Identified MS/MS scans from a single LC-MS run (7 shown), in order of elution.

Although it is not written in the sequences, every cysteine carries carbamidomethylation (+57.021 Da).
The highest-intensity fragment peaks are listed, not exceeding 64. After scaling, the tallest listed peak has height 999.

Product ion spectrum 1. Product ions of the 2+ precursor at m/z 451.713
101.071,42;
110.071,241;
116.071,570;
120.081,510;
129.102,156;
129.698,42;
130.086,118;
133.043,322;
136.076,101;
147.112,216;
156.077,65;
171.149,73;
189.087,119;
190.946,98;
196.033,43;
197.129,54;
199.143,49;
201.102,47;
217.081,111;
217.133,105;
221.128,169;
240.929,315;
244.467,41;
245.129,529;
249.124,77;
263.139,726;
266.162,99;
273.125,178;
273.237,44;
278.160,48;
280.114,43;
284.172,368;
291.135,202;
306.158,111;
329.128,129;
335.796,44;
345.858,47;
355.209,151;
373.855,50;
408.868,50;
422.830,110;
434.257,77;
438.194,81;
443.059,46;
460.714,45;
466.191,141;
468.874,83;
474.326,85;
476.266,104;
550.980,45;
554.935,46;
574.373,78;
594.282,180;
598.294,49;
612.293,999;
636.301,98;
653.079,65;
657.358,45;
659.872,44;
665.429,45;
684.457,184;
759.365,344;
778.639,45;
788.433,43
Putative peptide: (ac)-TFCPAHK
Reliability: very strong
Mods: acetylation on the N-terminus; Formula: C40H59N11O11S; Protein match: Fatty acid synthase (FASN, P49327); Residues: 1879-1885
Interpreted peaks:
  612.293 y5
  263.139 a2
  116.071 a1
  120.081 imm F
  284.172 y2
  759.365 y6
  133.043 imm C(cam)
  110.071 imm H
  147.112 y1
  291.135 b2
  273.125 b2-H2O
  129.102 y1-H2O
  355.209 y3
  329.128 internal-CPA
  130.086 y1-NH3
  306.158 internal-PAH
  266.162 y2-H2O

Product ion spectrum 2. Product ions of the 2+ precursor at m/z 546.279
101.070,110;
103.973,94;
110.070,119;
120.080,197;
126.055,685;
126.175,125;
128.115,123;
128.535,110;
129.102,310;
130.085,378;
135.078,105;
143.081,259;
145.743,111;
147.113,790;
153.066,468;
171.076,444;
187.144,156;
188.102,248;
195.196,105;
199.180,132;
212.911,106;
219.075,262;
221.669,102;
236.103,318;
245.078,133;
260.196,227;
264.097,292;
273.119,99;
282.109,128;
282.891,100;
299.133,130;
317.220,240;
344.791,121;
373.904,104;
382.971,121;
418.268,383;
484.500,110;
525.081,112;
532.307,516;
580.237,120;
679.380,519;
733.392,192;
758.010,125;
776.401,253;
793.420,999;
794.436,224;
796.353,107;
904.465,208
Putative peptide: (ac)-QQNFNTGIK
Reliability: very strong
Mods: acetylation on the N-terminus; Formula: C47H74N14O16; Protein match: Spectrin alpha chain, non-erythrocytic 1 (SPTAN1, Q13813); Residues: 1660-1668
Interpreted peaks:
  793.420 y7
  147.113 y1
  679.380 y6
  532.307 y5
  171.076 b1
  418.268 y4
  130.085 y1-NH3
  129.102 y1-H2O
  143.081 a1
  776.401 y7-NH3
  317.220 y3
  260.196 y2
  904.465 y8-NH3
  120.080 imm F
  299.133 b2
  282.109 b2-NH3
  101.070 imm Q
  273.119 internal-NTG

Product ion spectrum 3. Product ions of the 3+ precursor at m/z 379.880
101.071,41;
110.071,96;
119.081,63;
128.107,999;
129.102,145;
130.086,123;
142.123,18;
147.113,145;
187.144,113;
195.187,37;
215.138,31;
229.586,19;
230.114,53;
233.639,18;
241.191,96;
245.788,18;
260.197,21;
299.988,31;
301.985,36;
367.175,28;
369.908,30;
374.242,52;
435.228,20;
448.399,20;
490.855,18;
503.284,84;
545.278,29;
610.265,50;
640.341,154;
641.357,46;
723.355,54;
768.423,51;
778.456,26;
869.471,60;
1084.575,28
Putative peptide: (ac)-LLTQHENIK
Reliability: very strong
Mods: acetylation on the N-terminus; Formula: C50H84N14O16; Protein match: Spectrin beta chain, non-erythrocytic 1 (SPTBN1, Q01082); Residues: 1100-1108
Interpreted peaks:
  128.107 a1
  640.341 y5
  147.113 y1
  129.102 y1-H2O
  130.086 y1-NH3
  187.144 internal-LT-CO
  241.191 a2
  110.071 imm H
  503.284 y4
  230.114 internal-TQ
  374.242 y3
  101.071 imm Q
  215.138 internal-LT
  367.175 internal-TQH
  260.197 y2
  435.228 y7²⁺

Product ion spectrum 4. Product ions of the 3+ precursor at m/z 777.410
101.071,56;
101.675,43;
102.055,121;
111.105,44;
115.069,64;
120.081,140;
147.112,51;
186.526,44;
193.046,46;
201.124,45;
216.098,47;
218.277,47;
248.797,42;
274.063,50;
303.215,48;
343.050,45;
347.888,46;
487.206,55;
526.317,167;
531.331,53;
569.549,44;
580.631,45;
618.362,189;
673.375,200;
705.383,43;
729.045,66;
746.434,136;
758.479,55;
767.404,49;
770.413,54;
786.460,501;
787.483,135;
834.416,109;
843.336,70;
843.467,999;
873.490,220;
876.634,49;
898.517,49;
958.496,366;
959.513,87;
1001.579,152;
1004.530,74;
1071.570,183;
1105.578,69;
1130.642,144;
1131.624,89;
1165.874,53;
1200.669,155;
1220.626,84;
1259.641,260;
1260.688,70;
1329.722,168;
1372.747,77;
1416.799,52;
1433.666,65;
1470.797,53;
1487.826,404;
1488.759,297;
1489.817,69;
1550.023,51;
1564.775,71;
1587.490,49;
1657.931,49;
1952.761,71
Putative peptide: RIQQFLSQEELDPQSVERK
Reliability: very strong
Mods: none; Formula: C100H164N30O34; Protein match: ATP-binding cassette sub-family C member 3 (ABCC3, O15438); Residues: 601-619
Interpreted peaks:
  843.467 y7
  786.460 b6
  958.496 y8
  1259.641 b10
  873.490 b7
  673.375 b5
  618.362 y5
  1071.570 y9
  526.317 b4
  120.081 imm F
  102.055 imm E
  1372.747 b11
  101.071 imm Q
  487.206 internal-EELD
  531.331 y4
  147.112 y1
  303.215 y2
  216.098 internal-SQ
  201.124 internal-LS

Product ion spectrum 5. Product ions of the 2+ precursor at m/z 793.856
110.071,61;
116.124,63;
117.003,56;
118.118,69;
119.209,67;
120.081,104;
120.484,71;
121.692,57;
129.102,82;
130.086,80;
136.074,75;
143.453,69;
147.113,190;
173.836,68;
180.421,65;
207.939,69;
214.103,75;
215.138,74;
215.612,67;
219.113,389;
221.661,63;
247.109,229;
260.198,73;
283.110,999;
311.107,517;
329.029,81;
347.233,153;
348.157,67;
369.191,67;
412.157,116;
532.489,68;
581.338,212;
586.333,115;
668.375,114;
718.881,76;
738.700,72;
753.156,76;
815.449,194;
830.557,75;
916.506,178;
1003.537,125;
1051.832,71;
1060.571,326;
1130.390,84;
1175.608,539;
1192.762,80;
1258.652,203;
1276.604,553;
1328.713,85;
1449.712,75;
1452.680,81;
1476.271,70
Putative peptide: M(ox)YTDGSTFSSFSLK
Reliability: strong
Mods: oxidation on M1; Formula: C70H103N15O25S; Protein match: Intermembrane lipid transfer protein VPS13A (VPS13A, Q96RL7); Residues: 1441-1454
Interpreted peaks:
  283.110 a2
  1276.604 y12
  311.107 b2
  247.109 b2-CH4SO
  581.338 y5
  147.113 y1
  347.233 y3
  412.157 b3
  120.081 imm F
  129.102 y1-H2O
  130.086 y1-NH3
  136.074 imm Y
  260.198 y2
  348.157 b3-CH4SO

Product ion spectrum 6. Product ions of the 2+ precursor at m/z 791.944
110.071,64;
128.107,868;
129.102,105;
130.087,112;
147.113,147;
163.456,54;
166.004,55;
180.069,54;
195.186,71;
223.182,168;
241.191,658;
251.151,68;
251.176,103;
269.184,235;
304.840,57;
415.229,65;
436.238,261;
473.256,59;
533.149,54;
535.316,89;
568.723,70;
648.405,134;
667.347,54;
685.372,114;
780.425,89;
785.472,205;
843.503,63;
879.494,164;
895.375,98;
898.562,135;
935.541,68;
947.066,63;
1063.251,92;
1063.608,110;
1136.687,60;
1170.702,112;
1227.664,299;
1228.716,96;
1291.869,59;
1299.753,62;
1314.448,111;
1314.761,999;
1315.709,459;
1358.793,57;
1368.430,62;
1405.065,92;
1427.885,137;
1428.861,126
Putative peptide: (ac)-LLSGGNTLHLVSTTK
Reliability: strong
Mods: acetylation on the N-terminus; Formula: C69H119N19O23; Protein match: Apolipoprotein B-100 (APOB, P04114); Residues: 935-949
Interpreted peaks:
  128.107 a1
  241.191 a2
  1227.664 y12
  436.238 y4
  269.184 b2
  147.113 y1
  648.405 y6
  130.087 y1-NH3
  129.102 y1-H2O
  251.176 b2-H2O
  780.425 b8-H2O
  535.316 y5
  251.151 internal-LH
  110.071 imm H
  667.347 b7-H2O

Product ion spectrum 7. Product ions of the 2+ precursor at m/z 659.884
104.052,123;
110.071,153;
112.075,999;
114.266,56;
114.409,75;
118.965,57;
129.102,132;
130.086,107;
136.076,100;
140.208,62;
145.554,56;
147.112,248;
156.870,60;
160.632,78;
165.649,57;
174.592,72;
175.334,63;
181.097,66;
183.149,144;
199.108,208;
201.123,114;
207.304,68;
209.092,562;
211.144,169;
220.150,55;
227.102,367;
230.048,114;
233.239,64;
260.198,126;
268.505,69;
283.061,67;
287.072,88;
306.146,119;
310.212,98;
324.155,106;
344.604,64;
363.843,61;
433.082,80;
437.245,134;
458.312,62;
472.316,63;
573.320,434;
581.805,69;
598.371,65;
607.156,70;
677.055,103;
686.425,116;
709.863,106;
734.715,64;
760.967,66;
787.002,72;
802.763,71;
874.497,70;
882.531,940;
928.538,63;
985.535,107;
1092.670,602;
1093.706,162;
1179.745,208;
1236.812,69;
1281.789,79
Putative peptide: (ac)-PSPLPVIPDTIK
Reliability: very strong
Mods: acetylation on the N-terminus; Formula: C62H103N13O18; Protein match: E3 ubiquitin-protein ligase HUWE1 (HUWE1, Q7Z6Z7); Residues: 1932-1943
Interpreted peaks:
  112.075 a1
  882.531 y8
  1092.670 y10
  209.092 b2-H2O
  573.320 y5
  227.102 b2
  147.112 y1
  199.108 a2
  211.144 internal-PL
  183.149 internal-PL-CO
  437.245 b4
  129.102 y1-H2O
  260.198 y2
  306.146 b3-H2O
  130.086 y1-NH3
  324.155 b3
  310.212 internal-LPV

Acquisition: Species: Homo sapiens. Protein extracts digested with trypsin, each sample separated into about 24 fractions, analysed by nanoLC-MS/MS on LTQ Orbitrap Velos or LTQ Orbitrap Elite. Cleavage enzyme: trypsin. Fragment ions were generated by HCD.